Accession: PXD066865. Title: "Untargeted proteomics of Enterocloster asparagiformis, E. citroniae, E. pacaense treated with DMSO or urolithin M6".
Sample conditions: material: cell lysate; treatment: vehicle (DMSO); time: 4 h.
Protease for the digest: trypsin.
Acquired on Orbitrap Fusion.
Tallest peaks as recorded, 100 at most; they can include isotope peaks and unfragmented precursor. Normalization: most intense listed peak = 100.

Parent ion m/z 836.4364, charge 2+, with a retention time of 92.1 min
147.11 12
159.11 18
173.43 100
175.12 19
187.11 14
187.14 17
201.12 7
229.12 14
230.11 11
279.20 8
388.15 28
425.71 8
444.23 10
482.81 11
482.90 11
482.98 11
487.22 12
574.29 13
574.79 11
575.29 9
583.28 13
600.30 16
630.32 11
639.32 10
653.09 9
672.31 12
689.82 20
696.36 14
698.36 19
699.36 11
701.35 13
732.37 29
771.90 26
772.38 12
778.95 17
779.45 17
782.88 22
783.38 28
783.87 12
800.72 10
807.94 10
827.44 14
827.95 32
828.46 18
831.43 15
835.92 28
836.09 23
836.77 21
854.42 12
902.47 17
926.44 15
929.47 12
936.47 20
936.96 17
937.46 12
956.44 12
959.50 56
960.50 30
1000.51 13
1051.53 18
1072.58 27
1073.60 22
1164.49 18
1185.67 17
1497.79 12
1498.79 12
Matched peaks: [(147.11, "y1"), (732.37, "y8"), (831.43, "y9"), (902.47, "y10"), (959.50, "y11"), (1072.58, "y12"), (1185.67, "y13"), (388.15, "b4"), (487.22, "b5"), (600.30, "b6"), (583.28, "b6-NH3"), (696.36, "b7-NH3"), (827.44, "prec-H2O 2+"), (960.50, "y11 iso1")]
Candidate peptides: {"NSDAVLLGAVGGNVGNSK": "strong"}
Modified residues: none | Chemical formula: C69H118N22O26 | Theoretical neutral mass: 1670.8588 Da | Precursor mass error: -0.3 ppm | Matched intensity: 26% | Source protein: 3-isopropylmalate dehydrogenase (leuB, C0CZM4) | Location: 67-84 | Protein's organism: [Clostridium] asparagiforme | Observed mass: 1670.858 Da | Order not shown by the fragments: N1-A4, G11-S17